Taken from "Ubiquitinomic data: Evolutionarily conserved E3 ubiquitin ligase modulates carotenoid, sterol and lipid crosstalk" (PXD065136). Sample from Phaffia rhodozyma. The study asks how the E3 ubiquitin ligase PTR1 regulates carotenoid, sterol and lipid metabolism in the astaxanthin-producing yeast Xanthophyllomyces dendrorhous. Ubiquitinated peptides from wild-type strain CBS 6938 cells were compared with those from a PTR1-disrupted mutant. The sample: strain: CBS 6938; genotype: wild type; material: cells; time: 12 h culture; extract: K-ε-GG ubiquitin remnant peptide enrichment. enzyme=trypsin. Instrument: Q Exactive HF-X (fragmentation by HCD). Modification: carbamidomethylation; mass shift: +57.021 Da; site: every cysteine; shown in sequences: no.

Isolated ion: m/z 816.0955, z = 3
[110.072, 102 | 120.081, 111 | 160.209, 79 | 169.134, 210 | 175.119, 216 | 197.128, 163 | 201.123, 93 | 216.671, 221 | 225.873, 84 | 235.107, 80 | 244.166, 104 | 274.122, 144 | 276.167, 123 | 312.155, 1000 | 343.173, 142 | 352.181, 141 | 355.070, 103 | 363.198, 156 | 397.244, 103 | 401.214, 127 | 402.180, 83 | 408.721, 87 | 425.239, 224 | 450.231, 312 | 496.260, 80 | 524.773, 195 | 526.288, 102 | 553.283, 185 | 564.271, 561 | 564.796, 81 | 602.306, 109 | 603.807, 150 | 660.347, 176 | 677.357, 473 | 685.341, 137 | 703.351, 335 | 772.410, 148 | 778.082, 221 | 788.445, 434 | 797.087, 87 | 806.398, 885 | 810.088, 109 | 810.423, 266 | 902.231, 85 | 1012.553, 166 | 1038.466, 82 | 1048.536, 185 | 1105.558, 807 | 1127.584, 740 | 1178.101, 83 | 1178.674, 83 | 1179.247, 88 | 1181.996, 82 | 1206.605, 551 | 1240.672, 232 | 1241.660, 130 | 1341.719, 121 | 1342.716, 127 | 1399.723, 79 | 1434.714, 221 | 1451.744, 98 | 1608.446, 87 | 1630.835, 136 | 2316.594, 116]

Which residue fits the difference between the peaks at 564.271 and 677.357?
The residue matching the gap of 113.086 is leucine or isoleucine (L/I), residue mass 113.084.

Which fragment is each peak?
imm F (120.08) | int. PV-CO (169.13) | y1 (175.12) | int. PV (197.13) | y2 (276.17) | int. PVD (312.16) | b6-H2O^2 (343.17) | b6^2 (352.18) | y3 (363.20) | int. TGK[+114.0429] (401.21) | b7^2 (408.72) | int. IPVD (425.24) | y4 (450.23) | y8^2 (524.77) | int. PVDLT (526.29) | y9^2 (553.28) | y5 (564.27) | b5 (602.31) | y10^2 (603.81) | y11^2 (660.35) | y6 (677.36) | b6-H2O (685.34) | b6 (703.35) | y7 (806.40) | precursor-H2O^3 (810.09) | precursor-NH3^3 (810.42) | b9 (1012.55) | y8 (1048.54) | y9 (1105.56) | b10 (1127.58) | y10 (1206.61) | b11 (1240.67) | b12 (1341.72) | b12 iso1 (1342.72) | y12 (1434.71) | y14 (1630.84)

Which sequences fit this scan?
RPSNFTIPVDLTGK[+114.0429]ELNSSTR
Certainty: 0.99